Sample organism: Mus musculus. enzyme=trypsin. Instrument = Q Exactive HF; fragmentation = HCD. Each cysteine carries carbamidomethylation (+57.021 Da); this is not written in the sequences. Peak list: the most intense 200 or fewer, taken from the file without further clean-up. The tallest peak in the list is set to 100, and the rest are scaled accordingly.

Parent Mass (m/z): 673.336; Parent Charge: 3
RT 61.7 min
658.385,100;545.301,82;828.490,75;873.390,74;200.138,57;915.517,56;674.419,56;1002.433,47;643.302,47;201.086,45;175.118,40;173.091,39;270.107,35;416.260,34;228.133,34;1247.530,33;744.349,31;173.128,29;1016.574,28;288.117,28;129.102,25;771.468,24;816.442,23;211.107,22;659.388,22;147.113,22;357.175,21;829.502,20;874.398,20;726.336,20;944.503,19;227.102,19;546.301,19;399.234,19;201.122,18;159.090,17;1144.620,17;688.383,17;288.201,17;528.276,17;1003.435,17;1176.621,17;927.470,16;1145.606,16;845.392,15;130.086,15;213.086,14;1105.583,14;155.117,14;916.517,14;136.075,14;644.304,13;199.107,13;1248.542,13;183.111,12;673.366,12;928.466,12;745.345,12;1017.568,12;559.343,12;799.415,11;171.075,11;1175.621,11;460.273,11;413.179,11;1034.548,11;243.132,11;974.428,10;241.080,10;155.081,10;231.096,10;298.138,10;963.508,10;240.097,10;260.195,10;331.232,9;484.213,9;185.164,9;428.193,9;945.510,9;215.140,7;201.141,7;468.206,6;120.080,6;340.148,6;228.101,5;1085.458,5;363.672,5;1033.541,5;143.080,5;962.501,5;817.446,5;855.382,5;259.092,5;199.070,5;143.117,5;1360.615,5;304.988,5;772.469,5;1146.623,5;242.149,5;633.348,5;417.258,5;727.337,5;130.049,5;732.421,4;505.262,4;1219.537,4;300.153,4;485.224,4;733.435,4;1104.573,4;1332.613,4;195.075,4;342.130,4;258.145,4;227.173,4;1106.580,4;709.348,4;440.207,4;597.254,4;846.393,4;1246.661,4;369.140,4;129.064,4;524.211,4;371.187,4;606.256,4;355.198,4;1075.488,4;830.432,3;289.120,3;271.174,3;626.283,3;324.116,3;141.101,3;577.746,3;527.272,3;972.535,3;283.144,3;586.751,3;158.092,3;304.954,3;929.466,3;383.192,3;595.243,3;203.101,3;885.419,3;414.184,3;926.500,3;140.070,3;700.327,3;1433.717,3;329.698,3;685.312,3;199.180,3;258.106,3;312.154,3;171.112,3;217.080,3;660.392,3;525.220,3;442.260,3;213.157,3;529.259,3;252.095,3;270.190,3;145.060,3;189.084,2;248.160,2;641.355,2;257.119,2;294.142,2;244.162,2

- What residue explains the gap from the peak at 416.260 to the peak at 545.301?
  Subtraction gives 129.041, which matches the residue mass of glutamate (E) (129.043).

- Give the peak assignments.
  175.118 y1 +R | 288.201 y2 +L | 416.260 y3 +Q | 545.301 y4 +E | 658.385 y5 +L | 329.698 y5^2 | 771.468 y6 +L | 828.490 y7 +G | 915.517 y8 +S | 1016.574 y9 +T | 1145.606 y10 +E | 270.190 b2 +RL | 399.234 b3 +E | 528.276 b4 +E | 643.302 b5 +D | 744.349 b6 +T | 873.390 b7 +E | 1002.433 b8 +E | 1247.530 b11 +TSG | 1360.615 b12 +L | 158.092 y1-NH3 | 271.174 y2-NH3 | 641.355 y5-NH3 | 726.336 b6-H2O | 363.672 b6-H2O^2 | 855.382 b7-H2O | 428.193 b7-H2O^2 | 586.751 b10-H2O^2 | 845.392 a7 | 1219.537 a11 | 1332.613 a12 | 143.117 internal GL-CO | 145.060 internal SG | 171.075 internal TS-H2O | 171.112 internal GL | 189.084 internal TS | 199.070 internal DT-H2O | 199.180 internal LL-CO | 203.101 internal TE-CO | 213.086 internal TE-H2O | 215.140 internal LE-CO | 217.080 internal DT | 227.173 internal LL | 231.096 internal TE | 240.097 internal EQ-H2O | 241.080 internal EE-H2O | 242.149 internal QL | 243.132 internal LE | 258.106 internal EQ | 258.145 internal SGL | 259.092 internal EE | 546.301 y4 isotope | 644.304 b5 isotope | 659.388 y5 isotope | 660.392 y5 2nd isotope | 727.337 b6-H2O isotope | 772.469 y6 isotope | 846.393 a7 isotope | 874.398 b7 isotope | 916.517 y8 isotope | 1003.435 b8 isotope | 1248.542 b11 isotope

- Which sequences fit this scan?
  RLEEDTEETSGLLEQLR
Reliability: firm, 99%

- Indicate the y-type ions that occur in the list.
  y1, y2, y3, y4, y5, y6, y7, y8, y9 and y10.

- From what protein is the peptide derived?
  Golgin subfamily A member 3 (Golga3, P55937), residues 794 to 810.